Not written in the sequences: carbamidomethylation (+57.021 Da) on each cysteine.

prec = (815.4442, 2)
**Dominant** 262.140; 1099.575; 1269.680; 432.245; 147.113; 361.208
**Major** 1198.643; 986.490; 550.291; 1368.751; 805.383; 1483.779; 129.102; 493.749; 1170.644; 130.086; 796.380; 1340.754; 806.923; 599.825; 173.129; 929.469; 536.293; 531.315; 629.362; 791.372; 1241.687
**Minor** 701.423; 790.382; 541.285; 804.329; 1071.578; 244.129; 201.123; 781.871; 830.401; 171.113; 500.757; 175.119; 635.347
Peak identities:
y1: 147.113
y2: 262.140
y3: 361.208
y4: 432.245
y5: 531.315
y7: 701.423
y12^2: 629.362
b2: 201.123
b8: 830.401
b9: 929.469
b10: 986.490
b10^2: 493.749
b11: 1099.575
b11^2: 550.291
b12: 1198.643
b12^2: 599.825
b13: 1269.680
b13^2: 635.347
b14: 1368.751
b15: 1483.779
y1-H2O: 129.102
y1-NH3: 130.086
y2-H2O: 244.129
b11-H2O^2: 541.285
a2: 173.129
a11: 1071.578
a12: 1170.644
a13: 1241.687
a14: 1340.754
internal GL: 171.113
Assignment: VTGDREATVGLVAVDK
Certainty: medium, 75%
Could also be: something else - very low, 25%
Measured neutral mass: 1628.874 Da

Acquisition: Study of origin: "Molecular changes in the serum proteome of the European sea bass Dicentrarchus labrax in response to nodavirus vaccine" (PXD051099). The origin of the sample is Dicentrarchus labrax. The sample: material: blood serum. Peptides were generated by digestion with trypsin. Acquisition instrument: Orbitrap Exploris 480.